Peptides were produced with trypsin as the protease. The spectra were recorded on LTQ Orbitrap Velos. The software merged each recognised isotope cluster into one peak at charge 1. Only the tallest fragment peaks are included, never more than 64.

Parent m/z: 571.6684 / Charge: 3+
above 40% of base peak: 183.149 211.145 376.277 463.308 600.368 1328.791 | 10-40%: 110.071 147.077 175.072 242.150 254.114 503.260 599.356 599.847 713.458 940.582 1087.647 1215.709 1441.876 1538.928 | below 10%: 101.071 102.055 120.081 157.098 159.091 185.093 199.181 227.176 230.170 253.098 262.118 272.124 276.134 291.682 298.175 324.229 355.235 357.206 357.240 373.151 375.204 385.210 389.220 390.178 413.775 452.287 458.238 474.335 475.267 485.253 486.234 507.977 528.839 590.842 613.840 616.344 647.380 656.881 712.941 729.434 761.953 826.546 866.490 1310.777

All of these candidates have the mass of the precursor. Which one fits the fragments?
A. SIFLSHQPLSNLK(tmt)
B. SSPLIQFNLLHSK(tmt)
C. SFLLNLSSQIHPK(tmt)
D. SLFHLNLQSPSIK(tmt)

B, sequence SSPLIQFNLLHSK(tmt). Matched b and y ion counts: 1 for A, 14 for B, 1 for C and 2 for D.

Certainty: 0.99
Peak labels:
  600.368 y3+
  183.149 internal PL-CO
  463.308 y2+
  1328.791 y9+
  211.145 internal PL
  376.277 y1+
  1087.647 y7+
  713.458 y4+
  599.847 y8-NH3++
  1215.709 y8+
  1538.928 y11+
  1441.876 y10+
  147.077 a2+
  940.582 y6+
  599.356 y8-H2O++
  110.071 H immonium
  254.114 b3-H2O+
  175.072 b2+
  503.260 internal IQFN
  242.150 internal IQ
  385.210 b4+
  324.229 internal PLI
  452.287 internal PLIQ
  272.124 b3+
  230.170 tag ion
  390.178 internal QFN
  262.118 internal FN
  375.204 internal FNL
  199.181 internal LI-CO
  120.081 F immonium
  276.134 internal QF
  355.235 internal LIQ
  291.682 y3-H2O++
  1310.777 y9-H2O+
  413.775 y5++
  389.220 internal IQF
  298.175 internal SPL
  101.071 Q immonium
  157.098 internal SP-CO
  227.176 internal LI
  185.093 internal SP